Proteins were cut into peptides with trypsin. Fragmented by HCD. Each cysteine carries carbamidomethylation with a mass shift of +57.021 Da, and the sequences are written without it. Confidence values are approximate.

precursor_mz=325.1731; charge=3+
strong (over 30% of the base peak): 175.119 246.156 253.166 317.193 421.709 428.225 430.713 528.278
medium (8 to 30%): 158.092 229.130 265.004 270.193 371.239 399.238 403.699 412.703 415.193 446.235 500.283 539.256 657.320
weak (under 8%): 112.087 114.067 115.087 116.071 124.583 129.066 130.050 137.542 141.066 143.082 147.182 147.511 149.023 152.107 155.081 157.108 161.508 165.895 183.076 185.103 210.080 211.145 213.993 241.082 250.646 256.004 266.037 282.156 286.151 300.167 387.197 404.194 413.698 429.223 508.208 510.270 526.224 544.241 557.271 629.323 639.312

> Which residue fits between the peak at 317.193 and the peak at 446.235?
Spacing 129.042 -> glutamate (E), residue mass 129.043.

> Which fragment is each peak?
| m/z | ion |
|---|---|
| 175.119 | y1+ |
| 246.156 | y2+ |
| 317.193 | y3+ |
| 446.235 | y4+ |
| 430.713 | y7++ |
| 270.193 | b2+ |
| 399.238 | b3+ |
| 528.278 | b4+ |
| 657.320 | b5+ |
| 157.108 | y1-H2O+ |
| 158.092 | y1-NH3+ |
| 229.130 | y2-NH3+ |
| 300.167 | y3-NH3+ |
| 428.225 | y4-H2O+ |
| 557.271 | y5-H2O+ |
| 421.709 | y7-H2O++ |
| 253.166 | b2-NH3+ |
| 510.270 | b4-H2O+ |
| 639.312 | b5-H2O+ |
| 371.239 | a3+ |
| 500.283 | a4+ |
| 629.323 | a5+ |
| 115.087 | internal AA-CO |
| 143.082 | internal AA |
| 286.151 | internal RE |
| 415.193 | internal REE |
| 112.087 | imm(R-NH3) |

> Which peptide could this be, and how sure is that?
1. LREEEAAR (very strong, 99%)

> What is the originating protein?
Tribbles homolog 1 (TRIB1, Q96RU8), residues 177 to 184; number of other genes with the same peptide: 1.